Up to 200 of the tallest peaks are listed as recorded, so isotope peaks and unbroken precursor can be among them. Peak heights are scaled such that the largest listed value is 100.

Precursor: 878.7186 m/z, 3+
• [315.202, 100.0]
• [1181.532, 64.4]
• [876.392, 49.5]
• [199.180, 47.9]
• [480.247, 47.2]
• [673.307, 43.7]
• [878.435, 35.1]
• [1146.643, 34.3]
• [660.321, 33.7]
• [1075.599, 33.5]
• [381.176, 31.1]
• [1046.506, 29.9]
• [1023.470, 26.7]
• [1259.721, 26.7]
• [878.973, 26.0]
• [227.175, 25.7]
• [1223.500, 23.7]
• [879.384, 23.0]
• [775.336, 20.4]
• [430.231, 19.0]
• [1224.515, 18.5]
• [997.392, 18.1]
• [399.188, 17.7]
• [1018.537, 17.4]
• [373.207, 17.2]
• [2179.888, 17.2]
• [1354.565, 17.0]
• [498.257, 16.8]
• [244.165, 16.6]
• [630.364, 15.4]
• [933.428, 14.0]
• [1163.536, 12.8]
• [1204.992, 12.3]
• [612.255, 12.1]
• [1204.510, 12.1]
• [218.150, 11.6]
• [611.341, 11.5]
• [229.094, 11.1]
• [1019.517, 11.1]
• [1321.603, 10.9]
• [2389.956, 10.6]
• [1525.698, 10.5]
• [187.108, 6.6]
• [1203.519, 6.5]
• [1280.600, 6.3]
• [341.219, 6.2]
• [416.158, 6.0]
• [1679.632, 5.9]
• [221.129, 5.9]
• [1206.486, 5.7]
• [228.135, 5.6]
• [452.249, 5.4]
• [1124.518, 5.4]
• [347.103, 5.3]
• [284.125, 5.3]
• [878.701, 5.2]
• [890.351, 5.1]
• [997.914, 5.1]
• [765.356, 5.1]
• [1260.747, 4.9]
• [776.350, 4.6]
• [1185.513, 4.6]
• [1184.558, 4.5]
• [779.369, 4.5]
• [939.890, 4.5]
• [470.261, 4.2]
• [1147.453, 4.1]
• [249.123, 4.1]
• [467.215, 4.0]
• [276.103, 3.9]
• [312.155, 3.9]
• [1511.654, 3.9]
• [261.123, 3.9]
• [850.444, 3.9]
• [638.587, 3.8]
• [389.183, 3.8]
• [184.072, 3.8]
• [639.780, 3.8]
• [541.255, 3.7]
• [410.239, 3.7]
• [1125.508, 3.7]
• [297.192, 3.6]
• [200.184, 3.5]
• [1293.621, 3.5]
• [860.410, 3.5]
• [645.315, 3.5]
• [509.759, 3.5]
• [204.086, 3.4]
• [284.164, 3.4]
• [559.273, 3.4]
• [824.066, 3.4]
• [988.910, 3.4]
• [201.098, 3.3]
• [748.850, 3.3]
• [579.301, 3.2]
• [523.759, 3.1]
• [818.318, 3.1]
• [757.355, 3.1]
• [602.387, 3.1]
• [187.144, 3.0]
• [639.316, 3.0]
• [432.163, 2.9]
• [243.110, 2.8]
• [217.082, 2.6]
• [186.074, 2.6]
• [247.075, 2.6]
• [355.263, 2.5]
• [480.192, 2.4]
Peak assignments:
| m/z | ion |
|---|---|
| 218.150 | y2 +AK |
| 315.202 | y3 +P |
| 430.231 | y4 +D |
| 559.273 | y5 +E |
| 660.321 | y6 +T |
| 775.336 | y7 +D |
| 876.392 | y8 +T |
| 1023.470 | y9 +F |
| 1124.518 | y10 +T |
| 1181.532 | y11 +G |
| 1280.600 | y12 +V |
| 890.351 | y16++ |
| 939.890 | y17++ +V |
| 997.392 | y18++ +D |
| 2179.888 | y19 +W |
| 1147.453 | y20++ +N |
| 1204.510 | y21++ +N |
| 227.175 | b2 +LL |
| 341.219 | b3 +N |
| 1223.500 | b10 |
| 1354.565 | b11 +M |
| 297.192 | y3-H2O |
| 541.255 | y5-H2O |
| 1163.536 | y11-H2O |
| 988.910 | y18-NH3++ |
| 2389.956 | y21-H2O |
| 1206.486 | b10-NH3 |
| 199.180 | a2 |
| 201.098 | int. NN-CO |
| 217.082 | int. TD |
| 221.129 | int. TF-CO |
| 228.135 | int. LN |
| 229.094 | int. NN |
| 249.123 | int. TF |
| 284.125 | int. DPA |
| 389.183 | int. MVGT |
| 416.158 | int. NWD |
| 200.184 | a2 isotope |
Best hit: LLNNWDVC(+57.02)ADMVGTFTDTEDPAK plus a sodium ion in place of a proton (+21.982 Da), site not determined
Confidence in the match: 90%
Lower-ranked matches: none found
Source protein: Retinol-binding protein 4 (RBP4, P02753)
Location: 81-103
Precursor neutral mass: 2633.134 Da

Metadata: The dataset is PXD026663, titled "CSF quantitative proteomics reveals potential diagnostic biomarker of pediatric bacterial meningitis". This one is from Homo sapiens. Conditions of this sample: material: cerebrospinal fluid. Peptides were produced with trypsin as the protease. The mass spectrometer was Q Exactive. Where isotope peaks gave a fragment's charge, it was converted to its singly charged m/z.